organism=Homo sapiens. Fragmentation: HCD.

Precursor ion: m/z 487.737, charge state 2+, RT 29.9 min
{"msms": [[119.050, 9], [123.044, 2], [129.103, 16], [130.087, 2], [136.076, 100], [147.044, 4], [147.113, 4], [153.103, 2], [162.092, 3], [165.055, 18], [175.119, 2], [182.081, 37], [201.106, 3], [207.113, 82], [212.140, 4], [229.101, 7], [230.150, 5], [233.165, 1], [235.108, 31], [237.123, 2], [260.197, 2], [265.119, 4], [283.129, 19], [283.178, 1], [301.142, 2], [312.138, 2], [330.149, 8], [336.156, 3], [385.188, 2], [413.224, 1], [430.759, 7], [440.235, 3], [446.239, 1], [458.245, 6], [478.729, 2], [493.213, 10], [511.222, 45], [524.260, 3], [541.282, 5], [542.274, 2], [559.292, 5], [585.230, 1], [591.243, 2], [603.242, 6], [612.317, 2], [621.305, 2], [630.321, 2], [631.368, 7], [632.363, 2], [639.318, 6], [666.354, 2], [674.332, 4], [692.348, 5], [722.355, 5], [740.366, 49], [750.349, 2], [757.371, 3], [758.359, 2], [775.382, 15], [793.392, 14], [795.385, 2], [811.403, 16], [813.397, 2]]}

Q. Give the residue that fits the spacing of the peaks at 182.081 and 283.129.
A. Observed 101.048, residue mass 101.048, matched to threonine (T).

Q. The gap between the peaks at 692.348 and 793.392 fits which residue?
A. Gap: 101.044 | Match: threonine (T) | Residue mass: 101.048

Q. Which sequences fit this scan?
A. YATKPMTY (almost certain, 99%)

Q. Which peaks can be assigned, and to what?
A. 182.081 = y1 | 283.129 = y2 | 511.222 = y4 | 639.318 = y5 | 740.366 = y6 | 811.403 = y7 | 235.108 = b2 | 336.156 = b3 | 692.348 = b6 | 793.392 = b7 | 265.119 = y2-H2O | 493.213 = y4-H2O | 621.305 = y5-H2O | 722.355 = y6-H2O | 446.239 = b4-H2O | 674.332 = b6-H2O | 775.382 = b7-H2O | 207.113 = a2 | 478.729 = p-H2O^2+ | 201.106 = int. PM-CO | 212.140 = int. TK-H2O | 229.101 = int. PM | 230.150 = int. TK | 312.138 = int. PMT-H2O | 330.149 = int. PMT | 458.245 = int. TKPM | 136.076 = imm. Y